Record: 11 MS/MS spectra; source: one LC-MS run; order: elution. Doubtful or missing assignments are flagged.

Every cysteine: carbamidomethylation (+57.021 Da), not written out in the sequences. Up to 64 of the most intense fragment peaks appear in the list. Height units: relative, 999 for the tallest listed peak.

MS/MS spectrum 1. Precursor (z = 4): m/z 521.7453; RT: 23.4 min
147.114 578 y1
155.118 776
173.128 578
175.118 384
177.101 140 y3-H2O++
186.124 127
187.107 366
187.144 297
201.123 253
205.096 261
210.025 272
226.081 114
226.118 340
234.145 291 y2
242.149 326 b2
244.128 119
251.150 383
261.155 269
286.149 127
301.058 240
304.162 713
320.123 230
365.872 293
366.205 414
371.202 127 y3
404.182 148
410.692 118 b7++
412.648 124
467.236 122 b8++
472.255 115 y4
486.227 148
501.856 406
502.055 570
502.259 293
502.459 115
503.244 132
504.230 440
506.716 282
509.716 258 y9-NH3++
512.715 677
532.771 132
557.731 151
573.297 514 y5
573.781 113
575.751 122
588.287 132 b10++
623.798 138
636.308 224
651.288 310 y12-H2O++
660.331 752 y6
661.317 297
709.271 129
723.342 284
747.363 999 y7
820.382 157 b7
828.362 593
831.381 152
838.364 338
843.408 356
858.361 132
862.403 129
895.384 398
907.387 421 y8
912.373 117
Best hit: LQKDYN[Deamidated]GLNQCSSTTHSK picked at isotope +2, 90%
Modifications: deamidation on N6
Observed mass: 2082.952 Da (M+2 peak)

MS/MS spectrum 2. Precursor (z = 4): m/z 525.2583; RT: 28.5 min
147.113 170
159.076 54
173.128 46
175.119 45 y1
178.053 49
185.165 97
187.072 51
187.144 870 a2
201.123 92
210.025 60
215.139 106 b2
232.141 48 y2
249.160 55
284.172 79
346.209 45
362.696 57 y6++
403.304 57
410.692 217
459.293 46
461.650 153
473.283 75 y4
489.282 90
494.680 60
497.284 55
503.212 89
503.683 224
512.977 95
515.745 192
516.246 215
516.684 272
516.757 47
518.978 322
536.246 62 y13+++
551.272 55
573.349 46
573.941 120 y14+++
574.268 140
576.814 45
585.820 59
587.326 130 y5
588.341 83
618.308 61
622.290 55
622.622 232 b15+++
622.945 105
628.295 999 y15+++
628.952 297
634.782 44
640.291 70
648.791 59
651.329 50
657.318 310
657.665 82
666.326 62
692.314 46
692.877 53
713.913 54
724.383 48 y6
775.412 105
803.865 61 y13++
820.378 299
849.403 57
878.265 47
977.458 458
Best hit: TIYLCRHGENEHNLQGR picked at isotope +1, 99%
Modifications: only the fixed ones
Observed mass: 2097.004 Da (M+1 peak)

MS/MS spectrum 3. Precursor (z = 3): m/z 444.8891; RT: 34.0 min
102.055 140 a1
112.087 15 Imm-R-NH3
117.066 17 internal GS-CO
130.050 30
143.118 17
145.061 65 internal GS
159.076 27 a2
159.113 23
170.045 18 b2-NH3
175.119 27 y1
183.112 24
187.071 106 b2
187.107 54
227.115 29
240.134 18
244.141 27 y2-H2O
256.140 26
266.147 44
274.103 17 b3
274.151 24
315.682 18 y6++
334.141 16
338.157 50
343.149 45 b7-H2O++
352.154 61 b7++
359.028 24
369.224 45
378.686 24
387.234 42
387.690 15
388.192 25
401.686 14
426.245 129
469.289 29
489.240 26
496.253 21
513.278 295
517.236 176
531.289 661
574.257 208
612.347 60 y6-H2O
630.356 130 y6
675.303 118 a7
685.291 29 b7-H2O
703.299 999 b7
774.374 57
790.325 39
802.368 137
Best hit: Q[Deamidated]GSGRESPSLASR, 45%
Observed mass: 1331.645 Da

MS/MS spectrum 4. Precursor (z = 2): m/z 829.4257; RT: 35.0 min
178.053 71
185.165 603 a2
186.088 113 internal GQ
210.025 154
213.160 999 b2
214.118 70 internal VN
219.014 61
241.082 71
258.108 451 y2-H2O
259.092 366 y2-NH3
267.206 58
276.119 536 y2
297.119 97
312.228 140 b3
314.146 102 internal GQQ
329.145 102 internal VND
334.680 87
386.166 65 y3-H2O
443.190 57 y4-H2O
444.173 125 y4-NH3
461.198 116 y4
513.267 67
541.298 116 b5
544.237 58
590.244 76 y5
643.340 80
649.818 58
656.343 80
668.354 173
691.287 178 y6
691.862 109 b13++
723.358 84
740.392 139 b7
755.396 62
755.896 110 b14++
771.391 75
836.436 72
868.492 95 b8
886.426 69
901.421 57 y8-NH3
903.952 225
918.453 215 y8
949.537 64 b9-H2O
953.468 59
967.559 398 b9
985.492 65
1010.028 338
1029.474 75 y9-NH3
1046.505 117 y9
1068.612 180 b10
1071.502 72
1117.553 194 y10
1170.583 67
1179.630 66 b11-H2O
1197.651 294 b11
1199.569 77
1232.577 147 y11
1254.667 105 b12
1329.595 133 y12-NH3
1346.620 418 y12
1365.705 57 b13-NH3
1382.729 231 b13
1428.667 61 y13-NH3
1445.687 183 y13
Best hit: VLVNDAQKVTEGQQE, 99%
Modifications: none
Observed mass: 1656.837 Da

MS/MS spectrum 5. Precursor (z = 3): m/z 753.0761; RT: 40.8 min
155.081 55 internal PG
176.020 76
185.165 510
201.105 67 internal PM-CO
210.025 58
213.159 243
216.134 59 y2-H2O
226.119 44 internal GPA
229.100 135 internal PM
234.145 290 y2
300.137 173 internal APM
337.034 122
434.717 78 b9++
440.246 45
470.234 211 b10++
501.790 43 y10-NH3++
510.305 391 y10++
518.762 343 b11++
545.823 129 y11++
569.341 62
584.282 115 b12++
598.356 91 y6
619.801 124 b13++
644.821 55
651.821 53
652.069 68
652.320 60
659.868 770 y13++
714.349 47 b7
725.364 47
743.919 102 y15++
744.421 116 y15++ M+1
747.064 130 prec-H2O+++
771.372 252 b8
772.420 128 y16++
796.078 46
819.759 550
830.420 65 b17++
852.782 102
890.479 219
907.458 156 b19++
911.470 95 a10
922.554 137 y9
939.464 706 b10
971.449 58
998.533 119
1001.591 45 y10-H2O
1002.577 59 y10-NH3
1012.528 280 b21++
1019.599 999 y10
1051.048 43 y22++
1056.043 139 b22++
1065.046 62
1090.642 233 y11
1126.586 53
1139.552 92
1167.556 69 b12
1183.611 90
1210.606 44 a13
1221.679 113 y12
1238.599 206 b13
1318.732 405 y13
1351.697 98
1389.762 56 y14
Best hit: RPGTNSTGPAPMAPPRAPGPLSK, 90%
Modifications: none
Observed mass: 2256.206 Da

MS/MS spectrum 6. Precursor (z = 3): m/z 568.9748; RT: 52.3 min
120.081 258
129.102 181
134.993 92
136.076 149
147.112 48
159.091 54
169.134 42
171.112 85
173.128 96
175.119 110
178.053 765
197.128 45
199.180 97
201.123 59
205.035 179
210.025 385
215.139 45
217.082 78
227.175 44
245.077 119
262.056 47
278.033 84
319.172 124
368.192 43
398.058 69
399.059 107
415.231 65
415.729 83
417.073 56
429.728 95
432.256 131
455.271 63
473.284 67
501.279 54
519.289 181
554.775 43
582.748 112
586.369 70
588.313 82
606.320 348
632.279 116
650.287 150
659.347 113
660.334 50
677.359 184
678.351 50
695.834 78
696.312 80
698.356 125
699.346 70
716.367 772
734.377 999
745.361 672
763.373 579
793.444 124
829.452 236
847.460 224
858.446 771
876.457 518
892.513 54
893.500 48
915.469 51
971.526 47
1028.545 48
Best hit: no peptide assigned
Observed mass: 1703.903 Da

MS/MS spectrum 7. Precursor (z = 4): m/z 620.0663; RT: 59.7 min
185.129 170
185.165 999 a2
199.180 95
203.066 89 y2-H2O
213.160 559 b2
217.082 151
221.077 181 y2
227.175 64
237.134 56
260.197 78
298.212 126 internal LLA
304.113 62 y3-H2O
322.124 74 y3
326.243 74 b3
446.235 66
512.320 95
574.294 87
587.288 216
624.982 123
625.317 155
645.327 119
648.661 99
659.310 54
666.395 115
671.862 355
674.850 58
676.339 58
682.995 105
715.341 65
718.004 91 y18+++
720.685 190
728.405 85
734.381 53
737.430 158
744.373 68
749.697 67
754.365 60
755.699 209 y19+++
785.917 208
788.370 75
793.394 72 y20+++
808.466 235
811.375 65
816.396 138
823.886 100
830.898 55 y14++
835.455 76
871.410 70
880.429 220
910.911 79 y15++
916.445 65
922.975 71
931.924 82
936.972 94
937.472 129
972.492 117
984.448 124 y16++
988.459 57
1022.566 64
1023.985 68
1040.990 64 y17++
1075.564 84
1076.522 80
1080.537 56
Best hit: VLLALFCHEPCRPLHQLATDS, 90%
Modifications: only the fixed ones
Observed mass: 2476.236 Da

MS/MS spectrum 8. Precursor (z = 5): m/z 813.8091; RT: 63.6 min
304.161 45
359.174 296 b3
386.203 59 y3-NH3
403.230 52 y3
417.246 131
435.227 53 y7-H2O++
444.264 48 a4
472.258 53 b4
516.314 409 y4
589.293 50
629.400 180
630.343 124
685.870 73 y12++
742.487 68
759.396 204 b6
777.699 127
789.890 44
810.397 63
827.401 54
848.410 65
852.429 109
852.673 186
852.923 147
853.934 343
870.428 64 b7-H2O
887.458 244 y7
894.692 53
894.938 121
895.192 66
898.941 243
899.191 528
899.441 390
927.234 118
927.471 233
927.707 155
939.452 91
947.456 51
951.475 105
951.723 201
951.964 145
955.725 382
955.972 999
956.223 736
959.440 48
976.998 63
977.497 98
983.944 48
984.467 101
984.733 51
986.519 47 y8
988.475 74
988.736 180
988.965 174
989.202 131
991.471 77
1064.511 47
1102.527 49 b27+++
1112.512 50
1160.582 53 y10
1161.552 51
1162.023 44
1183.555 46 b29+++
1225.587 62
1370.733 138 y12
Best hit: LMNLWTERFCALEEKCENIQKPLSSVQENIQQK picked at isotope +1, 85%
Modifications: only the fixed ones
Observed mass: 4064.009 Da (M+1 peak)

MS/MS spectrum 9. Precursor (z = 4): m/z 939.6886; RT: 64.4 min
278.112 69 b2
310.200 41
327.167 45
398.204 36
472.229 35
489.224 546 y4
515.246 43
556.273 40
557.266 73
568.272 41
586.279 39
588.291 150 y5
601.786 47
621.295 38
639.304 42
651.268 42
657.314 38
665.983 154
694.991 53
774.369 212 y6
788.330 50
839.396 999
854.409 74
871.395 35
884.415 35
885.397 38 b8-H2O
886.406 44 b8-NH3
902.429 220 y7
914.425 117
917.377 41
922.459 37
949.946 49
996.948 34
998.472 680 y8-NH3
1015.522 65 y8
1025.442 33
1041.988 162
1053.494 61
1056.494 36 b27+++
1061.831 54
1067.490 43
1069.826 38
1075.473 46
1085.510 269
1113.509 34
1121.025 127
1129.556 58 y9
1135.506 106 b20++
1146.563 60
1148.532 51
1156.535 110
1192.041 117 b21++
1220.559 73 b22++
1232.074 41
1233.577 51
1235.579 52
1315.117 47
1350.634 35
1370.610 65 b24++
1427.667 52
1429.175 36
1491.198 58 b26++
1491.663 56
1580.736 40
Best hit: YNPVLNDSQKTHENNEDDGVLGWNIQWVPCGR picked at isotope +1, 90%
Modifications: only the fixed ones
Observed mass: 3754.725 Da (M+1 peak)

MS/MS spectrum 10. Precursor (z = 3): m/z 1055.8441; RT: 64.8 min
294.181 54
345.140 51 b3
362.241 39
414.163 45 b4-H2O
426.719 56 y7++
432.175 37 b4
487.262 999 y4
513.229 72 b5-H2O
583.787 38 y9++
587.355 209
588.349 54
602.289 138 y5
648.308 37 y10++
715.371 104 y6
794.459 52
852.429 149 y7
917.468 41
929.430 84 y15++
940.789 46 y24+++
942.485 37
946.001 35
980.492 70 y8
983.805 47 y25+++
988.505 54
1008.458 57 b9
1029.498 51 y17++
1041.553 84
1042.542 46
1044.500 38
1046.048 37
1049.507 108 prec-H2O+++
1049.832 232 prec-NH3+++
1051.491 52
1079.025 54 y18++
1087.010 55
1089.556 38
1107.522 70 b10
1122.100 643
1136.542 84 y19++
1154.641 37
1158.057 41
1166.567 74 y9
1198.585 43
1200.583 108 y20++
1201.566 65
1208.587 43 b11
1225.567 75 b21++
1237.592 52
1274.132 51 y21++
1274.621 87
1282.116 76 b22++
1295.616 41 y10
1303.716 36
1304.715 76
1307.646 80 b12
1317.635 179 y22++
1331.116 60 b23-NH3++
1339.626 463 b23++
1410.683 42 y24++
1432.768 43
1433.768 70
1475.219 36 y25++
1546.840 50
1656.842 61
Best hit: SQESVSFKDVTVGFTQEEWQHLDPSQR picked at isotope +1, 90%
Modifications: none
Observed mass: 3164.510 Da (M+1 peak)

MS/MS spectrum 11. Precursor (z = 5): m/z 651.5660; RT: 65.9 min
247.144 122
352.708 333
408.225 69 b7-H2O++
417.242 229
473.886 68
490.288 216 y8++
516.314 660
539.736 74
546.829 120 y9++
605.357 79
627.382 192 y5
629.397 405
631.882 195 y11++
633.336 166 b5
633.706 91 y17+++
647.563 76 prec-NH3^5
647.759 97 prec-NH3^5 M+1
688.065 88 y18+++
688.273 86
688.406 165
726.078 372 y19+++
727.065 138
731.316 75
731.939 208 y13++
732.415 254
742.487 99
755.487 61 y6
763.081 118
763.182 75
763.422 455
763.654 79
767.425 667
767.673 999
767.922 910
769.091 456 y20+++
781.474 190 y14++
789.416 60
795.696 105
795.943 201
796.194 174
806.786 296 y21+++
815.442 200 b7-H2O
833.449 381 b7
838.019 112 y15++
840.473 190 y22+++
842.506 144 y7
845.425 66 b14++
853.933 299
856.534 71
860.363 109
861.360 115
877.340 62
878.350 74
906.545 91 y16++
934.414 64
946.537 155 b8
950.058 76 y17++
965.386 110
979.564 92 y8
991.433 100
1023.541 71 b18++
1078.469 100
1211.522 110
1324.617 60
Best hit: ALYREVTLENYSHLVSLGILHSKPELIR picked at isotope +3, 98%
Modifications: none
Observed mass: 3252.794 Da (M+3 peak)

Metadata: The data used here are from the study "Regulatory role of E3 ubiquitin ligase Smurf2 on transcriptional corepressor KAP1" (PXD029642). Biological source: Homo sapiens. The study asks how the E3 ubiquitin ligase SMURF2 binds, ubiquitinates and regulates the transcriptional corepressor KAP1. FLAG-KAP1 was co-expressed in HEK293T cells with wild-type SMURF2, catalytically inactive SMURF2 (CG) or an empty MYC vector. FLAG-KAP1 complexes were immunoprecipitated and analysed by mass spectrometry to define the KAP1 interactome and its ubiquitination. Sample details: strain: HEK293T; material: cells; genotype: FLAG-KAP1 overexpression. Protein digestion was performed with trypsin. These are HCD spectra acquired on Q Exactive.